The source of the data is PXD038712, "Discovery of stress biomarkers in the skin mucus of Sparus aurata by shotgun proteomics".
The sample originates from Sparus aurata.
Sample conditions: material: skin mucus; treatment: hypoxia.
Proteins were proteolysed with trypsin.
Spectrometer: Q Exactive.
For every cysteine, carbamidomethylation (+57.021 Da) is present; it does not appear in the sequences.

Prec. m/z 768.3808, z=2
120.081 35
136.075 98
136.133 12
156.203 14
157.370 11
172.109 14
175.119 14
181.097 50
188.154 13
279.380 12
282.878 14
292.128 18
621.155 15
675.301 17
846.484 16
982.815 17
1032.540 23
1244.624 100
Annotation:
175.119 → y1 +R
846.484 → y7
1032.540 → y9 +AD
1244.624 → y11 +PD
292.128 → b2 +YQ
136.075 → imm(Y)
Putative peptide: YQPDADTLLNMVR - 0.90
Mass error: +1.3 ppm
Intensity explained: 54%
Precursor neutral mass: 1534.747 Da
Stretches of unproven order: Y1-Q2, P3-D4, A5-D6, T7-V12